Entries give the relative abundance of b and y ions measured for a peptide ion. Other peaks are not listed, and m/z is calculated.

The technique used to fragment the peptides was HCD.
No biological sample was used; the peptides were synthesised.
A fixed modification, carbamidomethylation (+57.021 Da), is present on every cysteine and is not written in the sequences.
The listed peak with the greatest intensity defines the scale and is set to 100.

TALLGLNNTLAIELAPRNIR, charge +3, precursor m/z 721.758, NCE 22
173.092 12 b(2)
286.176 38 b(3)
399.260 17 b(4)
456.282 6 b(5)
569.366 5 b(6)
576.846 2 y(10)^2+
633.388 1 y(11)^2+
683.409 1 b(7)
683.912 2 y(12)^2+
740.933 7 y(13)^2+
797.955 28 y(14)^2+
854.497 17 y(15)^2+
883.008 100 y(16)^2+
939.550 35 y(17)^2+
996.092 7 y(18)^2+

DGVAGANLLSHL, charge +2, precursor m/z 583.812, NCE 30
132.102 10 y(1)
173.056 12 b(2)
269.161 23 y(2)
272.124 70 b(3)
343.161 11 b(4)
356.193 29 y(3)
469.277 19 y(4)
582.361 9 y(5)
696.404 16 y(6)
767.441 13 y(7)
824.462 66 y(8)
895.500 100 y(9)

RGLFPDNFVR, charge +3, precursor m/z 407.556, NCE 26
175.119 10 y(1)
211.132 1 y(3)^2+
214.130 1 b(2)
274.187 16 y(2)
327.214 59 b(3)
374.193 30 y(6)^2+
421.256 18 y(3)
474.282 100 b(4)
535.299 42 y(4)
650.326 30 y(5)
686.362 14 b(6)
747.378 20 y(6)
800.405 8 b(7)

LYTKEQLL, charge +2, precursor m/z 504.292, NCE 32
132.102 49 y(1)
245.186 17 y(2)
277.155 26 b(2)
447.750 10 y(7)^2+
506.297 7 b(4)
630.382 13 y(5)
635.340 11 b(5)
731.430 100 y(6)
763.398 51 b(6)
876.483 21 b(7)
894.493 28 y(7)

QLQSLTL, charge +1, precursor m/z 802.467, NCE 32
233.150 30 y(2)
242.150 92 b(2)
370.208 100 b(3)
457.241 45 b(4)
561.324 17 y(5)
570.325 10 b(5)
671.372 12 b(6)

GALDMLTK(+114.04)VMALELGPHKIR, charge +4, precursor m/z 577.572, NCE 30
129.066 9 b(2)
175.119 7 y(1)
185.124 4 y(4)^3+
242.150 8 b(3)
288.203 2 y(2)
325.708 4 y(5)^2+
354.219 8 y(6)^2+
357.177 9 b(4)
410.761 20 y(7)^2+
416.298 3 y(3)
422.245 4 y(11)^3+
455.267 2 y(12)^3+
472.747 3 b(8)^2+
475.283 17 y(8)^2+
488.217 6 b(5)
531.825 41 y(9)^2+
535.980 10 y(13)^3+
567.343 83 y(10)^2+
569.663 24 y(14)^3+
607.357 19 y(15)^3+
632.863 100 y(11)^2+
650.410 11 y(5)
651.038 14 y(16)^3+
682.398 49 y(12)^2+
689.380 32 y(17)^3+
702.349 5 b(7)
707.431 26 y(6)
727.075 21 y(18)^3+
803.466 17 y(13)^2+
820.515 12 y(7)
853.990 34 y(14)^2+
910.532 13 y(15)^2+
944.487 11 b(8)
949.558 9 y(8)
976.053 4 y(16)^2+
1033.566 2 y(17)^2+
1043.555 11 b(9)
1133.679 3 y(10)

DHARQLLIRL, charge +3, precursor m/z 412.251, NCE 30
240.619 4 b(4)^2+
253.093 38 b(2)
288.203 8 y(2)
304.649 12 b(5)^2+
324.130 2 b(3)
361.191 10 b(6)^2+
401.287 25 y(3)
417.733 3 b(7)^2+
456.311 11 y(7)^2+
480.231 3 b(4)
491.830 100 y(8)^2+
514.371 26 y(4)
560.359 4 y(9)^2+
608.290 4 b(5)
627.455 7 y(5)
721.374 2 b(6)
755.514 4 y(6)

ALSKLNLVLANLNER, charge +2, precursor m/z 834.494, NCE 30
175.119 13 y(1)
185.128 13 b(2)
272.160 9 b(3)
304.162 2 y(2)
400.255 18 b(4)
418.204 9 y(3)
513.340 44 b(5)
531.289 7 y(4)
627.382 20 b(6)
645.331 24 y(5)
698.917 27 y(12)^2+
716.369 56 y(6)
740.466 24 b(7)
742.433 36 y(13)^2+
798.975 4 y(14)^2+
829.453 100 y(7)
839.535 20 b(8)
928.521 87 y(8)
952.619 9 b(9)
1023.656 4 b(10)
1041.605 38 y(9)
1155.648 91 y(10)
1268.732 62 y(11)
1396.827 4 y(12)
1483.859 7 y(13)

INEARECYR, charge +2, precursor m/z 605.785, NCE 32
175.119 36 y(1)
228.134 22 b(2)
338.182 8 y(2)
357.177 8 b(3)
392.182 2 y(5)^2+
427.701 100 y(6)^2+
492.222 9 y(7)^2+
498.213 19 y(3)
549.243 12 y(8)^2+
584.315 8 b(5)
627.255 20 y(4)
713.358 10 b(6)
873.388 8 b(7)
1036.452 12 b(8)

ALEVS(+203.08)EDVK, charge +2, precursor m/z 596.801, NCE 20
147.113 5 y(1)
185.128 100 b(2)
246.181 13 y(2)
314.171 41 b(3)
361.208 2 y(3)
413.239 19 b(4)
440.219 1 y(6)^2+
490.251 6 y(4)
504.740 21 y(7)^2+
561.282 2 y(8)^2+
780.362 30 y(5)
879.431 39 y(6)
947.420 1 b(7)
1008.473 75 y(7)

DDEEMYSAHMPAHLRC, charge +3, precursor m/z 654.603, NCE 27
179.048 13 y(1)
231.061 61 b(2)
293.150 3 y(4)^2+
335.150 3 y(2)
360.104 36 b(3)
377.195 8 y(6)^2+
442.715 7 y(7)^2+
448.234 6 y(3)
489.146 31 b(4)
511.245 18 y(8)^2+
546.763 13 y(9)^2+
585.293 7 y(4)
590.279 54 y(10)^2+
620.187 4 b(5)
656.330 5 y(5)
671.811 100 y(11)^2+
737.331 92 y(12)^2+
753.382 70 y(6)
783.250 2 b(6)
801.852 63 y(13)^2+
866.374 30 y(14)^2+
884.423 17 y(7)
923.887 3 y(15)^2+
1021.482 7 y(8)
1092.519 2 y(9)
1179.551 3 y(10)